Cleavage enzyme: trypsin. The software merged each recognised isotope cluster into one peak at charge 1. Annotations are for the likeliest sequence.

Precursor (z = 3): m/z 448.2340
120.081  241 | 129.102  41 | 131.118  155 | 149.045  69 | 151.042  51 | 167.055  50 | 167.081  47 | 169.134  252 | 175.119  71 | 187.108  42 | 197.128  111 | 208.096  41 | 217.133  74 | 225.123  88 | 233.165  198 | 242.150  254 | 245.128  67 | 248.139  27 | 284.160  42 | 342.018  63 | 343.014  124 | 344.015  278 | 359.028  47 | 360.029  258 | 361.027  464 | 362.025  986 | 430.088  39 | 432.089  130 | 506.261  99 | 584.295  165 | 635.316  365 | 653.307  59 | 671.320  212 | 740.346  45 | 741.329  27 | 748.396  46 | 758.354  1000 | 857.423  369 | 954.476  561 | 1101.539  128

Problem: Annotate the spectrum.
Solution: F immonium = 120.08 | PV-CO internal = 169.13 | y1 = 175.12 | VS internal = 187.11 | PV internal = 197.13 | FP-CO internal = 217.13 | b2-NH3 = 225.12 | b2 = 242.15 | FP internal = 245.13 | PVS internal = 284.16 | y5 = 584.30 | y6-H2O = 653.31 | y6 = 671.32 | y7-H2O = 740.35 | y7-NH3 = 741.33 | y7 = 758.35 | y8 = 857.42 | y9 = 954.48 | y10 = 1101.54

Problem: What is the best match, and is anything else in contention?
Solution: LQFPVSSGSQHR - 99%

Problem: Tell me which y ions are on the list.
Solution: y1, y5, y6, y7, y8, y9 and y10.

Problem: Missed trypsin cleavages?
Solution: Missed sites: 0.

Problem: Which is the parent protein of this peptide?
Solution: Protein Son isoform X1 (LOC118276117, A0A9R0DEL3, Spodoptera frugiperda), residues 514 to 525 (shared; other genes: 2).

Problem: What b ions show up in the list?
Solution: b2.